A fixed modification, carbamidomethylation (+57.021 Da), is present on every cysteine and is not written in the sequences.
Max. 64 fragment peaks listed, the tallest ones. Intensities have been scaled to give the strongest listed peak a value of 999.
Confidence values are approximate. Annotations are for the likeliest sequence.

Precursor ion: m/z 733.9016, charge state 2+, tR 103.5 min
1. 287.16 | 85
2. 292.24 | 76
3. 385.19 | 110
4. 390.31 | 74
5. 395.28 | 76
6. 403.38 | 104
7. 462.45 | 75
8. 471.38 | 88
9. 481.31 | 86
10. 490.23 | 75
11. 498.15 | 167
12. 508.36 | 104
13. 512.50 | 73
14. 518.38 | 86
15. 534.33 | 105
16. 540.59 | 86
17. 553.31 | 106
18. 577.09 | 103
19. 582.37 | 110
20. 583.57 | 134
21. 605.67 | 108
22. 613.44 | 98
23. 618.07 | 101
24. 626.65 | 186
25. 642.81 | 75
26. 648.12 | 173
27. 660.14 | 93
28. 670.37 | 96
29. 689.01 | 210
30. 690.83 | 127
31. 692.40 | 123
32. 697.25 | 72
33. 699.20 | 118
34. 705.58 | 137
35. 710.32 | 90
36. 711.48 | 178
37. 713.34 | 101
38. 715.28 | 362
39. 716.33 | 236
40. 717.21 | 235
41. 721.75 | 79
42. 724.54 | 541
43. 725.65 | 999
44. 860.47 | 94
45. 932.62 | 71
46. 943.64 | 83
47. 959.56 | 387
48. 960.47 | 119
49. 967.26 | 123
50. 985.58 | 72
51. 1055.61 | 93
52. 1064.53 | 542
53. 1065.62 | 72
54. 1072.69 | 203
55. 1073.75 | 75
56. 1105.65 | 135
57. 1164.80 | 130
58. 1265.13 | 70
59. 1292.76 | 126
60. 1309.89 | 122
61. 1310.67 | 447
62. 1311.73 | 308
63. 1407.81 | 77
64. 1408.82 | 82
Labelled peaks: 287.16 b2-17 | 385.19 b3-18 | 395.28 y3 | 403.38 b3 | 490.23 y4-18 | 508.36 y4 | 582.37 y10(2+) | 613.44 b5 | 724.54 p-18(2+) | 860.47 b7 | 959.56 b8 | 960.47 b8+i | 1055.61 b9-17 | 1064.53 y9 | 1065.62 y9+i | 1072.69 b9 | 1073.75 b9+i | 1292.76 b11 | 1310.67 y11 | 1311.73 y11+i
Likeliest peptide: RFVPLCSVLYGR (confidence 99%)
Mods: only the fixed ones
Theoretical neutral mass: 1465.7864 Da
Residues the ladder does not order: P4-L5, C6-S7, Y10-G11

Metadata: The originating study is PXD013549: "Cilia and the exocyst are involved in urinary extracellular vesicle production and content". Organism: Canis lupus familiaris. Conditions of this sample: strain: MDCK; material: extracellular vesicles from conditioned medium; medium: MEM with 5% exosome-depleted FBS; extract: ultracentrifugation pellet, tryptic digest. The protein sample was treated with trypsin for digestion. The instrument in this experiment was LTQ Orbitrap Elite. Fragment masses are of low resolution, good to about 0.5 m/z.